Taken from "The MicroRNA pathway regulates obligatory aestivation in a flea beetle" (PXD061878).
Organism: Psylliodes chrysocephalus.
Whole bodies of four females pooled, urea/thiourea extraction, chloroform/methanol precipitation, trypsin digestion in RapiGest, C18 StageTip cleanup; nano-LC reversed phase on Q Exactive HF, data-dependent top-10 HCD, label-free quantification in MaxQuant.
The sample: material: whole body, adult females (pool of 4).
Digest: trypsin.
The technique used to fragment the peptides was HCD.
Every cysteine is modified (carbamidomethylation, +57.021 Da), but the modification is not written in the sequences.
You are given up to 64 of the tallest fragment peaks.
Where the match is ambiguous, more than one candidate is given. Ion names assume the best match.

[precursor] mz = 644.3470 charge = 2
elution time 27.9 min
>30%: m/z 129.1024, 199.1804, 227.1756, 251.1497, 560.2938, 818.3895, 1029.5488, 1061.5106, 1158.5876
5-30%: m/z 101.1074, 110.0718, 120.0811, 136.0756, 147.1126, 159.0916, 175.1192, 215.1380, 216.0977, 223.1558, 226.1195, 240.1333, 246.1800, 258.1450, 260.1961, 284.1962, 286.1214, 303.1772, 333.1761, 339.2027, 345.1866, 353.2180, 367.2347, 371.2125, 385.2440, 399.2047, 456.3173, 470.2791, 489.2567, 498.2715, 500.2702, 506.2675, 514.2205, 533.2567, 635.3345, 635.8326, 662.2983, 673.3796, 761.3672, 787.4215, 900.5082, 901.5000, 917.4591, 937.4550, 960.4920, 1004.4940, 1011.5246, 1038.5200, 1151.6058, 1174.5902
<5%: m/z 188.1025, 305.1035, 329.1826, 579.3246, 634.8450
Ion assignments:
147.11: y1 +K
333.18: y3 +GE
533.26: y5 +AE
662.30: y6 +E
761.37: y7 +V
818.39: y8 +G
917.46: y9 +V
1004.49: y10 +S
1061.51: y11 +G
1174.59: y12 +L
227.18: b2 +IL
284.20: b3 +G
129.10: y1-18
258.15: y2-18
353.22: b4-18
199.18: a2
635.33: p-18^2
635.83: p-17^2
101.11: imm. K
Possible identities:
  ILGSVGVEAEGEK (prob. 90%)
Modifications: none
Chemical formula: C55H94N14O21
Calculated monoisotopic mass: 1286.6718 Da
Precursor error: +5.9 ppm
Intensity explained: 48%
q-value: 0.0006
Neutral mass: 1286.679 Da
Residues whose order the peaks leave open: A9-E10, G11-E12